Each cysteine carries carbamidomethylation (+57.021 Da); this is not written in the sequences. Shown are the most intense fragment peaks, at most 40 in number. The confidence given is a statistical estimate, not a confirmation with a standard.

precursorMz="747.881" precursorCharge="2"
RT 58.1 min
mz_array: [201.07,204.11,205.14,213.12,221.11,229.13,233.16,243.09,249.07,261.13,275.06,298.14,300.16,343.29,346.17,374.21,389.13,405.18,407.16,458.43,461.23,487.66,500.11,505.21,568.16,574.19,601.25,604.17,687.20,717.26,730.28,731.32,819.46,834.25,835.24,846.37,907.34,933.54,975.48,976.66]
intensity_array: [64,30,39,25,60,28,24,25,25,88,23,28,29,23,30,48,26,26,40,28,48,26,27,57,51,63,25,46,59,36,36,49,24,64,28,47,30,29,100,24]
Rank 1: GFSDIEELVMLGGK
Match probability: 0.99
Chemical formula: C66H107N15O22S | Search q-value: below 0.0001 | Species: Bacillus subtilis | Neutral mass: 1493.747 Da | Order taken from the database: G1-F2, S3-D4, G13-K14
What each peak is: [(204.11, "y2"), (261.13, "y3"), (374.21, "y4"), (505.21, "y5"), (604.17, "y6"), (717.26, "y7"), (846.37, "y8"), (975.48, "y9"), (205.14, "b2"), (407.16, "b4"), (243.09, "y3-H2O"), (275.06, "b3-NH3"), (389.13, "b4-H2O"), (976.66, "y9 isotope")]

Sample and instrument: The origin of the sample is Bacillus subtilis subsp. subtilis NCIB 3610 = ATCC 6051 = DSM 10. Conditions of this sample: strain: NCIB 3610; material: pellicle biofilm cells; time: 32 h. enzyme=trypsin. The spectra were recorded with HCD fragmentation. MS2 resolution: low (0.5 m/z tolerance).